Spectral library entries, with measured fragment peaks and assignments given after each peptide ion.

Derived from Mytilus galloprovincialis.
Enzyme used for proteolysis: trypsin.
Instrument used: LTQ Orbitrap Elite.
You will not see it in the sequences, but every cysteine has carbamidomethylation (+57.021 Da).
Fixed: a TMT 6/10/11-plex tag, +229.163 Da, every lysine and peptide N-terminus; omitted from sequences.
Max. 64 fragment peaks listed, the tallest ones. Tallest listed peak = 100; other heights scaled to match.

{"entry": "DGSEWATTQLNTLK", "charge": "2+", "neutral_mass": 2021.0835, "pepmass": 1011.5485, "mz_array": [101.071, 159.091, 173.149, 175.156, 186.152, 188.159, 216.097, 230.170, 248.180, 253.241, 253.254, 255.247, 255.260, 257.267, 259.261, 261.268, 273.212, 345.196, 351.311, 374.222, 376.275, 402.217, 461.254, 489.248, 489.358, 590.297, 590.406, 618.291, 632.988, 704.448, 746.351, 776.372, 804.369, 817.531, 847.408, 875.407, 944.141, 945.586, 948.451, 958.443, 976.452, 1029.615, 1042.906, 1046.633, 1059.482, 1075.719, 1077.500, 1094.528, 1147.672, 1177.559, 1186.572, 1187.540, 1205.552, 1318.637, 1387.759, 1397.907, 1426.753, 1433.662, 1450.983, 1505.704, 1513.626, 1708.609, 1738.350, 1891.072], "intensity_array": [4, 7, 4, 4, 4, 9, 4, 82, 4, 58, 60, 100, 96, 78, 80, 92, 8, 17, 7, 4, 33, 9, 13, 15, 17, 22, 17, 57, 4, 17, 5, 28, 39, 12, 5, 38, 3, 4, 6, 5, 19, 3, 4, 8, 8, 4, 7, 4, 8, 6, 4, 6, 23, 4, 4, 4, 4, 4, 4, 5, 4, 5, 4, 5], "ann": ["immonium Q", "immonium W", "", "", "", "", "", "intact tag", "", "", "", "", "", "", "", "", "", "b1", "", "a2", "y1", "b2", "a3", "b3", "y2", "a4", "y3", "b4", "", "y4", "", "a5", "b5", "y5", "a6", "b6", "", "y6", "", "b7-H2O", "b7", "y7-NH3", "", "y7", "b8-H2O", "", "b8", "", "", "a9", "", "b9-H2O", "b9", "b10", "", "", "", "", "", "", "", "", "", ""]}
Probability correct: 0.99

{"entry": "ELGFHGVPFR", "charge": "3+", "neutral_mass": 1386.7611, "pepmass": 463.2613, "mz_array": [110.069, 115.087, 116.071, 120.081, 136.076, 158.093, 167.093, 175.119, 190.098, 195.088, 217.134, 230.170, 245.129, 253.242, 253.255, 255.249, 255.261, 257.268, 259.274, 262.156, 276.146, 294.156, 305.161, 322.188, 331.218, 356.698, 359.213, 365.238, 402.214, 407.225, 418.209, 419.241, 435.737, 444.302, 472.297, 501.325, 508.262, 518.309, 529.319, 575.331, 605.343, 648.393, 671.325, 676.387, 712.391, 869.464], "intensity_array": [64, 3, 3, 35, 8, 8, 4, 37, 3, 12, 18, 15, 10, 15, 16, 11, 10, 15, 18, 5, 3, 5, 19, 5, 12, 4, 41, 7, 40, 4, 4, 46, 3, 8, 28, 5, 4, 10, 100, 79, 4, 54, 7, 65, 12, 9], "ann": ["", "", "", "immonium F", "", "y1-NH3", "int. HG-CO", "y1", "", "int. HG", "int. PF-CO", "intact tag", "int. PF", "", "", "", "", "", "", "", "", "int. HGV", "y2-NH3", "y2", "a1", "y6(2+)", "b1", "", "y3-NH3", "b5(2+)", "", "y3", "b6(2+)", "a2", "b2", "a3", "", "y4", "b3", "y5", "", "a4", "", "b4", "y6", ""]}
Probability correct: 0.99

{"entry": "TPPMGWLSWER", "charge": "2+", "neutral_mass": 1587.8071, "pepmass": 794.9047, "mz_array": [120.080, 153.101, 158.091, 159.090, 173.148, 175.118, 175.155, 186.151, 188.158, 195.112, 201.104, 216.111, 229.099, 230.168, 244.106, 246.123, 248.179, 251.246, 255.246, 255.259, 257.253, 257.266, 259.195, 259.272, 269.123, 286.120, 287.133, 287.189, 303.221, 304.160, 326.152, 331.215, 351.309, 375.147, 383.171, 384.242, 444.202, 472.198, 473.211, 490.236, 541.255, 557.285, 569.250, 577.268, 585.281, 654.339, 682.335, 690.351, 713.379, 769.362, 871.469, 876.429, 933.448, 1064.488, 1065.478, 1098.344, 1144.513, 1161.540, 1234.886, 1241.572, 1258.594, 1387.642, 1389.661, 1430.672], "intensity_array": [6, 5, 6, 34, 5, 24, 4, 4, 12, 6, 7, 4, 7, 100, 6, 4, 4, 25, 35, 26, 37, 35, 6, 73, 5, 12, 6, 18, 51, 4, 6, 32, 17, 4, 15, 4, 13, 9, 5, 6, 24, 4, 19, 8, 6, 10, 11, 8, 10, 7, 4, 6, 21, 14, 5, 4, 5, 41, 4, 20, 64, 4, 4, 20], "ann": ["", "", "y1-NH3", "immonium W", "", "y1", "", "", "", "", "", "", "", "intact tag", "", "", "", "", "", "", "", "", "", "", "", "int. PMG", "y2-NH3", "", "a1", "y2", "int. PPM", "b1", "", "int. MGW", "int. PPMG", "", "", "int. PMGW", "y3-NH3", "y3", "", "", "int. PPMGW", "y4", "int. PMGWL", "", "int. PPMGWL", "y5", "b5", "", "", "y6", "y7", "y8", "", "", "y9-NH3", "y9", "", "y10-NH3", "y10", "", "", ""]}
Probability correct: 0.99

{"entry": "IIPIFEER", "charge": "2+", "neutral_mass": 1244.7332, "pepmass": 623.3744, "mz_array": [102.054, 110.071, 112.086, 116.070, 120.081, 133.043, 136.076, 158.092, 175.119, 176.159, 183.149, 186.153, 188.160, 199.180, 211.144, 226.118, 227.102, 230.170, 249.123, 251.248, 255.249, 255.261, 257.268, 259.092, 259.275, 261.160, 269.125, 277.118, 287.135, 304.162, 315.259, 324.227, 342.270, 343.255, 358.213, 398.167, 406.161, 416.178, 428.344, 433.204, 456.338, 459.258, 487.254, 501.289, 545.234, 553.391, 563.247, 571.364, 580.273, 616.297, 633.326, 638.481, 666.475, 693.358, 730.373, 773.382, 785.545, 790.411, 813.539, 903.495, 1016.572, 1087.618, 1088.612, 1090.623], "intensity_array": [4, 4, 4, 7, 39, 3, 6, 11, 49, 5, 25, 5, 10, 3, 34, 3, 3, 100, 4, 35, 51, 43, 32, 4, 55, 5, 8, 11, 10, 36, 48, 4, 9, 63, 16, 7, 5, 4, 8, 5, 68, 5, 12, 7, 4, 6, 9, 8, 6, 5, 3, 10, 31, 3, 3, 22, 5, 62, 5, 25, 9, 15, 41, 48], "ann": ["immonium E", "", "immonium R-NH3", "", "immonium F", "", "", "y1-NH3", "y1", "", "int. IP-CO", "", "", "", "int. IP", "", "", "intact tag", "int. FE-CO", "", "", "", "", "int. EE", "", "int. IF", "", "int. FE", "y2-NH3", "y2", "a1", "int. IPI", "", "b1", "int. PIF", "", "int. FEE", "y3-NH3", "a2", "y3", "b2", "", "int. PIFE", "", "", "b3", "y4-NH3", "", "y4", "int. PIFEE", "", "a4", "b4", "y5", "", "y6-NH3", "a5", "y6", "b5", "y7", "", "", "", ""]}
Probability correct: 0.99

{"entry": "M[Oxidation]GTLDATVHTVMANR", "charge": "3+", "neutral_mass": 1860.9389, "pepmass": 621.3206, "mz_array": [110.071, 120.081, 136.076, 173.129, 175.119, 188.160, 201.124, 211.119, 230.170, 237.135, 239.114, 248.181, 251.248, 253.254, 255.249, 255.261, 257.255, 259.262, 259.275, 261.269, 272.135, 301.244, 326.146, 329.239, 332.165, 338.183, 343.172, 360.199, 376.276, 445.763, 447.313, 473.328, 474.213, 491.240, 518.352, 535.274, 584.359, 590.309, 614.389, 619.398, 691.356, 699.388, 701.338, 763.387, 770.425, 827.447, 828.416, 834.418, 843.475, 853.460, 871.473, 904.467, 927.476, 935.465, 962.519, 1005.513, 1082.625, 1099.578, 1412.933, 1432.767, 1439.120, 1554.249, 1695.083, 1736.612], "intensity_array": [100, 10, 11, 6, 20, 8, 4, 6, 74, 6, 12, 21, 46, 57, 59, 69, 61, 78, 52, 55, 10, 8, 5, 8, 5, 8, 6, 5, 12, 4, 8, 8, 5, 15, 11, 8, 8, 16, 5, 14, 52, 35, 5, 21, 16, 6, 26, 12, 8, 9, 23, 7, 4, 7, 4, 6, 6, 5, 4, 5, 4, 4, 5, 6], "ann": ["immonium H", "", "", "", "y1", "", "", "", "intact tag", "", "", "", "", "", "", "", "", "", "", "", "y2-NH3", "", "", "", "int. TVM", "int. TVH", "y3-NH3", "y3", "", "", "", "", "y4-NH3", "y4", "", "b3", "b4-CH4SO", "y5", "", "", "y6", "b5-CH4SO", "", "b5", "b6-CH4SO", "", "y7", "b6", "", "", "b7-CH4SO", "", "y8", "b7", "", "", "", "y10", "", "", "", "", "", ""]}
Probability correct: 0.99

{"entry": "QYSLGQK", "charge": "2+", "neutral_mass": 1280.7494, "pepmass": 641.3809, "mz_array": [136.075, 171.076, 173.149, 175.156, 186.152, 188.159, 221.159, 229.166, 229.186, 230.170, 247.196, 248.180, 251.102, 251.247, 253.253, 255.248, 255.260, 257.267, 259.274, 317.258, 330.233, 331.254, 351.311, 358.228, 376.275, 399.197, 405.229, 445.769, 493.296, 504.333, 521.291, 561.354, 580.328, 590.311, 608.323, 632.866, 674.437, 693.412, 703.393, 721.406, 761.469, 778.427, 807.448, 811.467, 813.464, 878.490, 906.485, 924.520, 925.536, 1034.571, 1035.561, 1052.594, 1106.612, 1107.595, 1110.601, 1123.623, 1124.626, 1126.634, 1127.637, 1281.753], "intensity_array": [3, 1, 5, 1, 5, 8, 1, 2, 1, 73, 5, 2, 1, 45, 53, 81, 51, 50, 100, 1, 22, 1, 6, 33, 15, 1, 2, 2, 8, 6, 14, 22, 7, 2, 20, 1, 10, 6, 1, 9, 13, 9, 2, 1, 1, 3, 6, 9, 3, 1, 2, 4, 3, 3, 2, 7, 30, 9, 10, 19], "ann": ["immonium Y", "", "", "", "", "", "", "", "", "intact tag", "", "", "", "", "", "", "", "", "", "", "a1", "", "", "b1", "y1", "", "", "", "a2", "y2", "b2", "y3", "a3", "b3-H2O", "b3", "precursor-NH3(2+)", "y4", "a4", "b4-H2O", "b4", "y5", "b5", "", "", "", "a6", "b6", "", "", "", "", "", "", "", "", "", "", "", "", "precursor"]}
Probability correct: 0.99